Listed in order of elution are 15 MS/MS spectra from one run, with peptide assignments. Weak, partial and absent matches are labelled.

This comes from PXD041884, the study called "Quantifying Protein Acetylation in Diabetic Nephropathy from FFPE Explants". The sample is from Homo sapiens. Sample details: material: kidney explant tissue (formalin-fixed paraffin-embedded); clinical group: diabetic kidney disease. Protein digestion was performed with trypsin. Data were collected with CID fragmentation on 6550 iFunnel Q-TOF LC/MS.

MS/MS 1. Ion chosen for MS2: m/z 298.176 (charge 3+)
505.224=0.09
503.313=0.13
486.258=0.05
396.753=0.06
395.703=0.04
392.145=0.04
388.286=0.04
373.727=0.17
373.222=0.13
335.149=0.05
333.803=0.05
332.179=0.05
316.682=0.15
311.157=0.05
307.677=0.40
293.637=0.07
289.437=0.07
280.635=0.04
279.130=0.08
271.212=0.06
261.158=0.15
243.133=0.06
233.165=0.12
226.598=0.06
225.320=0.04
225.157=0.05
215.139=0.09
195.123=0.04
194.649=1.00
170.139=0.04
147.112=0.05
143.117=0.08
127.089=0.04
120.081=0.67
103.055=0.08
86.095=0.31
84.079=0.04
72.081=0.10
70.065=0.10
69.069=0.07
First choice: FLEDVK[Methyl]K (75%); else FLEDVKK[Methyl] (15%)
Observed mass: 891.506 Da
Marked peaks, assuming the first: 147.112 y1, 388.286 y3, 194.649 y3²⁺, 503.313 y4, 316.682 y5²⁺, 373.222 y6²⁺, 261.158 b2, 505.224 b4, 271.212 y2-H2O, 307.677 y5-H2O²⁺, 233.165 a2, 215.139 internal-LE-CO, 243.133 internal-LE, 72.081 Imm-V, 84.079 Imm-K-NH3, 86.095 Imm-L/I, 120.081 Imm-F

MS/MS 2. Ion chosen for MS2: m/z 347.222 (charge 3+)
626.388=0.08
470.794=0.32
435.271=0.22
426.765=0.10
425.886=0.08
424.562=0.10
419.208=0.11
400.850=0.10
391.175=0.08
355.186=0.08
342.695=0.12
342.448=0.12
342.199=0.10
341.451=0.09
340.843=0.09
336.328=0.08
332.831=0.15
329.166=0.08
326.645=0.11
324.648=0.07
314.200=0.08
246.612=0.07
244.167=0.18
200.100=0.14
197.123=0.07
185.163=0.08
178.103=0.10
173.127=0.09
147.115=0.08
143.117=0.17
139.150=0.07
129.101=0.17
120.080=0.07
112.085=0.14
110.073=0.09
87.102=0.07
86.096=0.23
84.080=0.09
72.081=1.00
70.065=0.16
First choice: VAQILK[Methyl]EPK (70%); else VAQILKE[Methyl]PK (15%)
Observed mass: 1038.644 Da
Marked peaks, assuming the first: 147.115 y1, 244.167 y2, 435.271 y7²⁺, 470.794 y8²⁺, 314.200 y8³⁺, 129.101 y1-H2O, 178.103 y3-H2O²⁺, 426.765 y7-NH3²⁺, 143.117 a2, 70.065 Imm-P, 72.081 Imm-V, 84.080 Imm-K-NH3, 86.096 Imm-L/I

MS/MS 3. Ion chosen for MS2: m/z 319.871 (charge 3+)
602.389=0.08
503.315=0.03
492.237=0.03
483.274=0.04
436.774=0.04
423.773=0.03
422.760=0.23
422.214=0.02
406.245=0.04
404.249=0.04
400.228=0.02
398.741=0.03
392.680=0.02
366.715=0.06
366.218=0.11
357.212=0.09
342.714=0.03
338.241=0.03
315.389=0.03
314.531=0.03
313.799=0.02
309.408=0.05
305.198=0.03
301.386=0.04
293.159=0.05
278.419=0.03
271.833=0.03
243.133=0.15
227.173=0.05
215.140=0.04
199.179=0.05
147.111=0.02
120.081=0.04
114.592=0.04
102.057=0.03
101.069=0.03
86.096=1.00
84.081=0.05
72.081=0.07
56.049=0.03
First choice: ILEVVK[Methyl]DK (75%); else ILEVVKD[Methyl]K (15%)
Observed mass: 956.591 Da
Marked peaks, assuming the first: 147.111 y1, 404.249 y3, 503.315 y4, 602.389 y5, 366.218 y6²⁺, 422.760 y7²⁺, 227.173 b2, 406.245 b7²⁺, 357.212 y6-H2O²⁺, 199.179 a2, 215.140 internal-LE-CO, 243.133 internal-LE, 72.081 Imm-V, 84.081 Imm-K-NH3, 86.096 Imm-L/I

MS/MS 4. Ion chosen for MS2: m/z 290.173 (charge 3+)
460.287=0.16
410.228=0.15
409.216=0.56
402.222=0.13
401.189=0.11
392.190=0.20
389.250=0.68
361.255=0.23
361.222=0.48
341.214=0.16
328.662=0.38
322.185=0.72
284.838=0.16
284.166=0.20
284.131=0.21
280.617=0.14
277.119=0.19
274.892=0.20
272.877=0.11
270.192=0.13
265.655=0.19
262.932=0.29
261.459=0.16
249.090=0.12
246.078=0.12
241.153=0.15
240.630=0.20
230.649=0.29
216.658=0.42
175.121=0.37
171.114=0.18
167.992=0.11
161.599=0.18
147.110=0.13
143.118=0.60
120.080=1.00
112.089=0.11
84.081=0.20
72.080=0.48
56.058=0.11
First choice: FK[Methyl]VASFR (85%)
Theoretical neutral mass: 867.4967 Da | Intensity explained: 54% | Bond coverage: 5 of 6 | Observed mass: 867.497 Da
Marked peaks: 175.121 y1, 322.185 y2, 161.599 y2²⁺, 409.216 y3, 240.630 y4²⁺, 361.222 y6²⁺, 389.250 b3, 460.287 b4, 230.649 b4²⁺, 392.190 y3-NH3, 361.255 a3, 284.166 precursor-H2O³⁺, 72.080 Imm-V, 120.080 Imm-F

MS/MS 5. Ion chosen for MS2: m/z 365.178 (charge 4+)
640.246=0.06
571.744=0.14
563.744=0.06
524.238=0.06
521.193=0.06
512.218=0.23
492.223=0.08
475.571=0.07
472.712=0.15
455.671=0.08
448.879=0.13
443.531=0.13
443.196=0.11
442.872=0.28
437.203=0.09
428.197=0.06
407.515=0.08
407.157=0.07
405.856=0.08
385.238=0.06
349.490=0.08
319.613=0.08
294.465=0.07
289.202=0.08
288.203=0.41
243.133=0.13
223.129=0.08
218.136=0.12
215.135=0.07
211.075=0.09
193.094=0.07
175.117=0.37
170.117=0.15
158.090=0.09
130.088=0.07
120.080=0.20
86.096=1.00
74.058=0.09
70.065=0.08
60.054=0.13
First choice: LEGLTDEINFLR, carrying a calcium ion in place of two protons (+37.947 Da) at an undetermined site (40%)
Observed mass: 1456.683 Da
Marked peaks: 175.117 y1, 288.203 y2, 218.136 y3²⁺, 472.712 y7²⁺, 243.133 b2, 158.090 y1-NH3, 215.135 a2, 86.096 Imm-L/I, 120.080 Imm-F

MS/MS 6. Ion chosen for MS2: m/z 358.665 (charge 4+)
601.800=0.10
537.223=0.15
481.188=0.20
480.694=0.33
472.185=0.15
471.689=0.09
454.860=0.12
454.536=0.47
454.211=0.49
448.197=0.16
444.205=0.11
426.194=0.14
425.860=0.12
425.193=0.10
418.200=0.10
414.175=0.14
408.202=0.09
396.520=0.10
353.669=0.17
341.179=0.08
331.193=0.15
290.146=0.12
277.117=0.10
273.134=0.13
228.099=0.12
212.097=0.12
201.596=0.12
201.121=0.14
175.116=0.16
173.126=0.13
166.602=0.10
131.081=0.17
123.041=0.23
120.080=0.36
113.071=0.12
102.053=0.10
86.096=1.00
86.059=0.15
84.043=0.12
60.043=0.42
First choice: ASSIIDELFQDR and a calcium ion in place of two protons (+37.947 Da), position not fixed by the fragments (40%)
Observed mass: 1430.631 Da
Marked peaks: 175.116 y1, 290.146 y2, 418.200 y3, 480.694 y7²⁺, 537.223 y8²⁺, 471.689 y7-H2O²⁺, 472.185 y7-NH3²⁺, 228.099 b3-H2O, 341.179 b4-H2O, 131.081 a2, 60.043 Imm-S, 84.043 Imm-E-H2O, 86.096 Imm-L/I, 102.053 Imm-E, 120.080 Imm-F

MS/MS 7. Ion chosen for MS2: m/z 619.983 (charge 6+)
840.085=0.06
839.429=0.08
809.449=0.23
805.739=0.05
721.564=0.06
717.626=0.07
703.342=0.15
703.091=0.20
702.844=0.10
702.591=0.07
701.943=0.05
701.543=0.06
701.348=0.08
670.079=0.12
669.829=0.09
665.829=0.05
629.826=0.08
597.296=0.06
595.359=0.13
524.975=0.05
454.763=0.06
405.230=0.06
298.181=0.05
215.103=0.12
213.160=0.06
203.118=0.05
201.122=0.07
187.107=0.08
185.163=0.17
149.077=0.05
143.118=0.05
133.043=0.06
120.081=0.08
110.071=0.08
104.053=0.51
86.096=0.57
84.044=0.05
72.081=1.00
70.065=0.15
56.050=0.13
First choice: no peptide assigned
Observed mass: 3713.854 Da

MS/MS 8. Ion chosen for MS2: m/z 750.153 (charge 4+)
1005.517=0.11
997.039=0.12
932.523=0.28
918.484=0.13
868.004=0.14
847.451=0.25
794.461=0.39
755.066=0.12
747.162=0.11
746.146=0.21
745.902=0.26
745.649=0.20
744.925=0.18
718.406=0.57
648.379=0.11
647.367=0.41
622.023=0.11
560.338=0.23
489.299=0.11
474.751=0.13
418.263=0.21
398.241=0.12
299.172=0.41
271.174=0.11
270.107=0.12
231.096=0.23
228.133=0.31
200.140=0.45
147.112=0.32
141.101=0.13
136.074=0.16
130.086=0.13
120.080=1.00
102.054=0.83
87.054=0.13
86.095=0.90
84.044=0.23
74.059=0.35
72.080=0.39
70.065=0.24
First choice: NLAVSQVVHK[Methyl]AVLDVFEEGTEASAATAVK (65%); else NLAVSQVVHKAVLD[Methyl]VFEEGTEASAATAVK (15%)
Observed mass: 2996.583 Da
Marked peaks, assuming the first: 147.112 y1, 74.059 y1²⁺, 418.263 y4, 489.299 y5, 560.338 y6, 647.367 y7, 718.406 y8, 847.451 y9, 474.751 y10²⁺, 1005.517 y11, 228.133 b2, 299.172 b3, 398.241 b4, 744.925 b14²⁺, 794.461 b15²⁺, 868.004 b16²⁺, 932.523 b17²⁺, 622.023 b17³⁺, 997.039 b18²⁺, 130.086 y1-NH3, 87.054 a1, 200.140 a2, 271.174 a3, 745.649 precursor-H2O⁴⁺, 745.902 precursor-NH3⁴⁺, 231.096 internal-TE, 72.080 Imm-V, 84.044 Imm-E-H2O, 86.095 Imm-L/I, 102.054 Imm-E, 120.080 Imm-F

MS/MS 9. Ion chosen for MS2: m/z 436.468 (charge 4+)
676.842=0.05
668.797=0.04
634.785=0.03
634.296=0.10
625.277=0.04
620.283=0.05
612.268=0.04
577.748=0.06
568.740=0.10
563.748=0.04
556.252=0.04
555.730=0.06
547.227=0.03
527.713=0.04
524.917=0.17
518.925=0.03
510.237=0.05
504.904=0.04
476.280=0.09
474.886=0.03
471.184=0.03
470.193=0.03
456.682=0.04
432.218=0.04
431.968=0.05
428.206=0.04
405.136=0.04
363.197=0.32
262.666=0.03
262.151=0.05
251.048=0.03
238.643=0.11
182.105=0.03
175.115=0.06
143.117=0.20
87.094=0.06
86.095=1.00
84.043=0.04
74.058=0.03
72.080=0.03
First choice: GLGTDEESILTLLTSR + a calcium ion in place of two protons (+37.947 Da) (site open) (40%)
Observed mass: 1741.843 Da
Marked peaks: 175.115 y1, 262.151 y2, 363.197 y3, 182.105 y3²⁺, 476.280 y4, 238.643 y4²⁺, 143.117 a2, 431.968 precursor-H2O⁴⁺, 432.218 precursor-NH3⁴⁺, 84.043 Imm-E-H2O, 86.095 Imm-L/I

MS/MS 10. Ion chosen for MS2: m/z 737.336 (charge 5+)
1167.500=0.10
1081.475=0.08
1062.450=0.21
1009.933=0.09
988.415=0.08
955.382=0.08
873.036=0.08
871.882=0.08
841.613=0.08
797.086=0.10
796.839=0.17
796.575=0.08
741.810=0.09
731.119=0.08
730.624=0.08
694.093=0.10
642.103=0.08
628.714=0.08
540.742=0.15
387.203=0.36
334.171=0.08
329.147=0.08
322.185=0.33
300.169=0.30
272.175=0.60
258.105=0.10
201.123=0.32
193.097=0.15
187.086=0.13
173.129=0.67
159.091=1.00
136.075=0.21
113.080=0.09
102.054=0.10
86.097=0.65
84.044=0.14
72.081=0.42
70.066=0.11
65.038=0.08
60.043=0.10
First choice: SLWIGYSFLMHTAAGDEGGGQSLVSPGSC[Carbamidomethyl]LEDFR with a potassium ion in place of a proton (+37.956 Da) (unlocalised) (40%)
Observed mass: 3681.644 Da
Marked peaks: 322.185 y2, 540.742 y9²⁺, 1167.500 y10, 988.415 y28³⁺, 201.123 b2, 387.203 b3, 1062.450 y9-H2O, 173.129 a2, 272.175 internal-LW-CO, 300.169 internal-LW, 60.043 Imm-S, 70.066 Imm-P, 72.081 Imm-V, 84.044 Imm-E-H2O, 86.097 Imm-L/I, 102.054 Imm-E, 136.075 Imm-Y, 159.091 Imm-W

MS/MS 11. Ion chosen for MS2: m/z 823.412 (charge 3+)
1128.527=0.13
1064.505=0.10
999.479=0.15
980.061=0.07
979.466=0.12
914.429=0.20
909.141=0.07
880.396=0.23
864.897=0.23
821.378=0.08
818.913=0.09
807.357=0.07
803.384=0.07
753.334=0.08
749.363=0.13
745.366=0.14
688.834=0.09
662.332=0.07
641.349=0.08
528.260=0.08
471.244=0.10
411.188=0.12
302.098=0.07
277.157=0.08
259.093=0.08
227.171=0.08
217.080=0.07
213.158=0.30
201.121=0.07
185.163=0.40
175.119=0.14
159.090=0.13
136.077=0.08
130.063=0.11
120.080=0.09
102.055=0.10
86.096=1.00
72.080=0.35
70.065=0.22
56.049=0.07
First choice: LVEEGIVSPSDLDLVMSEGLGMR, carrying a sodium ion in place of a proton (+21.982 Da) at an undetermined site (90%)
Observed mass: 2467.214 Da
Marked peaks: 175.119 y1, 662.332 y6, 749.363 y7, 880.396 y8, 979.466 y9, 821.378 y15²⁺, 864.897 y16²⁺, 914.429 y17²⁺, 999.479 y19²⁺, 1128.527 y21²⁺, 213.158 b2, 471.244 b4, 528.260 b5, 641.349 b6, 185.163 a2, 217.080 internal-SE, 259.093 internal-EE, 70.065 Imm-P, 72.080 Imm-V, 86.096 Imm-L/I, 102.055 Imm-E

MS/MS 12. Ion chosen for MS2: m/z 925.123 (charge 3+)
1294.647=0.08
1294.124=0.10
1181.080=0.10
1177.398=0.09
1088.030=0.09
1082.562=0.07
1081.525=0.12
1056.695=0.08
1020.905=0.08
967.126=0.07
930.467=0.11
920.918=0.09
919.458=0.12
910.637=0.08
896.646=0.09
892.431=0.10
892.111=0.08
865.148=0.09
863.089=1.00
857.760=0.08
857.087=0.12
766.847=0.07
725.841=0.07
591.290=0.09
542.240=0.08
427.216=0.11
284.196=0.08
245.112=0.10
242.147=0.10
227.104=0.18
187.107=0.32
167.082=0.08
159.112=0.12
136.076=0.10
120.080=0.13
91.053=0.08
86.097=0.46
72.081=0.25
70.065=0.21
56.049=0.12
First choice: unidentified
Observed mass: 2772.347 Da

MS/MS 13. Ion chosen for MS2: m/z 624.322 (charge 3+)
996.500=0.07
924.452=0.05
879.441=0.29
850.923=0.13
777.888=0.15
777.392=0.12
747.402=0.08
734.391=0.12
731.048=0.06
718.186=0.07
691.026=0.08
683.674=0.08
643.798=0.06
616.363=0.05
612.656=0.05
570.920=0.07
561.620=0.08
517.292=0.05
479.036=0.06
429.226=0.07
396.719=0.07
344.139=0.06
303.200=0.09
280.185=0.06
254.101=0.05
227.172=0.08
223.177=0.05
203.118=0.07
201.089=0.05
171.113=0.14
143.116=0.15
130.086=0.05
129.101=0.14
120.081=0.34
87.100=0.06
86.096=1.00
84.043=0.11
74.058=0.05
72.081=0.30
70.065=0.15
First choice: LGFSEVELVQMVVDGVK and a sodium ion in place of a proton (+21.982 Da), position not fixed by the fragments (90%)
Observed mass: 1869.944 Da
Marked peaks: 74.058 y1²⁺, 303.200 y3, 517.292 y5, 616.363 y6, 747.402 y7, 777.392 y14²⁺, 850.923 y15²⁺, 879.441 y16²⁺, 171.113 b2, 996.500 b9, 129.101 y1-H2O, 130.086 y1-NH3, 429.226 y8-H2O²⁺, 143.116 a2, 72.081 Imm-V, 84.043 Imm-E-H2O, 86.096 Imm-L/I, 120.081 Imm-F, 87.100 Imm-L/I iso1, 777.888 y14²⁺ iso1

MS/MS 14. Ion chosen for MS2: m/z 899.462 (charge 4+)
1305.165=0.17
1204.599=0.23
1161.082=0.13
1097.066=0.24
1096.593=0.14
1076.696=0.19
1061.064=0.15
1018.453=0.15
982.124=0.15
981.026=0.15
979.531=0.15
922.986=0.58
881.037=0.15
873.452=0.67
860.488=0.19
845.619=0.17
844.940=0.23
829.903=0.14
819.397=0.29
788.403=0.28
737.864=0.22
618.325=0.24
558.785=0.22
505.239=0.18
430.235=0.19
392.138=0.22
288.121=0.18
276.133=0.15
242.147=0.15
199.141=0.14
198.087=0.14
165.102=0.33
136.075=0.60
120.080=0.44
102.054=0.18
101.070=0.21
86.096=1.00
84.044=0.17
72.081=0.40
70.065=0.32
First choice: FQSAAIGALQEASEAYLVGLFEDTN[Deamidated]LC[Carbamidomethyl]AIHAKR (75%)
Observed mass: 3593.819 Da
Marked peaks: 788.403 y13²⁺, 844.940 y14²⁺, 873.452 y15²⁺, 922.986 y16²⁺, 979.531 y17²⁺, 1061.064 y18²⁺, 1096.593 y19²⁺, 1161.082 y20²⁺, 1204.599 y21²⁺, 276.133 b2, 505.239 b5, 618.325 b6, 288.121 internal-EAS, 72.081 Imm-V, 84.044 Imm-E-H2O, 86.096 Imm-L/I, 120.080 Imm-F, 136.075 Imm-Y

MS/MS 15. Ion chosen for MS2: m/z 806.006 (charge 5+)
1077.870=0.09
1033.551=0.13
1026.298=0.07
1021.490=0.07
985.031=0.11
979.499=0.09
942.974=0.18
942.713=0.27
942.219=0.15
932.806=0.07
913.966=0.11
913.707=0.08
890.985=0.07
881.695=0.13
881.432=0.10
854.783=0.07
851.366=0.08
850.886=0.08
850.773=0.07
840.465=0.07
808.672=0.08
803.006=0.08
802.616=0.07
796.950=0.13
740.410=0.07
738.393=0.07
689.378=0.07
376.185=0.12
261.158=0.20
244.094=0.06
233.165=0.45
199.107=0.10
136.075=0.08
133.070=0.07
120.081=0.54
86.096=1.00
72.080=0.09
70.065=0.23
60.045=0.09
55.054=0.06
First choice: LFDQFFGEHLLESDLFPTSTSLSPFYLRPPSFLR plus a sodium ion in place of a proton (+21.982 Da), site not determined (40%)
Observed mass: 4024.994 Da
Marked peaks: 740.410 y12²⁺, 796.950 y13²⁺, 840.465 y14²⁺, 890.985 y15²⁺, 985.031 y17²⁺, 1033.551 y18²⁺, 689.378 y18³⁺, 738.393 y19³⁺, 261.158 b2, 376.185 b3, 850.886 b14²⁺, 233.165 a2, 802.616 precursor-NH3⁵⁺, 199.107 internal-PT, 244.094 internal-DQ, 60.045 Imm-S, 70.065 Imm-P, 86.096 Imm-L/I, 120.081 Imm-F, 136.075 Imm-Y